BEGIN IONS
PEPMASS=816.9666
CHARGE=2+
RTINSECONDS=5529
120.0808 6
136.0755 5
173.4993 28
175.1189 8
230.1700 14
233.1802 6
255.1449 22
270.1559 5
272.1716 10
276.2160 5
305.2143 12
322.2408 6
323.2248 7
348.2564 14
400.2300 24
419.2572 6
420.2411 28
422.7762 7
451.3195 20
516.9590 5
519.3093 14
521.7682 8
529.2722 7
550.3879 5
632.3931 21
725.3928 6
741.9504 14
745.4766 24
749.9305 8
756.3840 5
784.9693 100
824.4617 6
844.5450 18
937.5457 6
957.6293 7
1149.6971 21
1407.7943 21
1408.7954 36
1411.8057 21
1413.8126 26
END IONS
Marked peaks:
y1+ +R: 175.12
y2+ +P: 272.17
y4+ +GA: 400.23
y5+ +E: 529.27
b1+ +[TMTpro]-D: 420.24
b2+ +V: 519.31
b3+ +L: 632.39
b4+ +L: 745.48
b5+ +V: 844.55
b6+ +L: 957.63
y2-NH3+: 255.14
y7-CH4SO+: 725.39
y8-CH4SO+: 824.46
y9-CH4SO+: 937.55
y11-CH4SO+: 1149.70
precursor-CH4SO++: 784.97
tag ion: 305.21
Candidate peptides:
#1 [TMTpro]-DVLLVLM[Oxidation]EGAPR (99%)
Monoisotopic mass: 1631.9241 Da; Mass error: -3.3 ppm; Intensity explained: 55%; Source protein: Probable proton-coupled zinc antiporter SLC30A3 (Slc30a3, Q6QIX3); Stretches of unproven order: G9-A10

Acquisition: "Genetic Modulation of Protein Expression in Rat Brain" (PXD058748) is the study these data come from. Organism of origin: Rattus norvegicus. Recorded for this sample: material: whole brain. The proteins underwent trypsin digestion. The instrument in this experiment was Orbitrap Fusion; ions were fragmented by HCD.